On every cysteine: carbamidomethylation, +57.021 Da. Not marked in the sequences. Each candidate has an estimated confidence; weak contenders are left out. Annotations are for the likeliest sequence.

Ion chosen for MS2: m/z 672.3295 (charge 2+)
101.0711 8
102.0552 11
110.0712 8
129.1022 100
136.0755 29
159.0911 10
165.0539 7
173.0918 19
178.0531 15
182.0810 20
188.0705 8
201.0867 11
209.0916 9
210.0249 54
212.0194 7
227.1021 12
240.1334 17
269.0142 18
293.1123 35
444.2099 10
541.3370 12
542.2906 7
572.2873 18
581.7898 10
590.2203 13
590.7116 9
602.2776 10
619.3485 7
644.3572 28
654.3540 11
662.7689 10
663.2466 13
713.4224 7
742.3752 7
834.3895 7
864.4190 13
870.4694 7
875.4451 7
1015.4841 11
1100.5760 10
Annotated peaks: 182.0810 [y1] | 602.2776 [y4] | 1015.4841 [y8] | 572.2873 [y9++] | 201.0867 [b2] | 444.2099 [b4] | 742.3752 [b7] | 870.4694 [b8] | 581.7898 [b10++] | 293.1123 [y2-H2O] | 173.0918 [a2] | 101.0711 [immonium Q] | 102.0552 [immonium E] | 136.0755 [immonium Y]
Ranked matches:
1. AEKN[Deamidated]GLQKYEY: 98%
Modified residues: deamidation on N4
Calculated mass: 1342.6405 Da
Precursor mass error: +2.9 ppm
Share of listed intensity explained: 33%
Bond coverage: 6 of 10
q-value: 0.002
Protein match: Lysocardiolipin acyltransferase 1 (LCLAT1, Q6UWP7)
Position in protein: 219-229
Protein's organism: Homo sapiens
Measured neutral mass: 1342.644 Da

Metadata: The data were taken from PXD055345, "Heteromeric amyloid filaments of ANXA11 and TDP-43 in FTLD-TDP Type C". Sample organism: Homo sapiens. The sample: material: prefrontal cortex, sarkosyl-insoluble filament extract; clinical group: FTLD-TDP type C; extract: sarkosyl-insoluble, chymotrypsin digest; fraction: 1. Proteins were proteolysed with chymotrypsin. Fragmentation: HCD; instrument: Q Exactive Plus.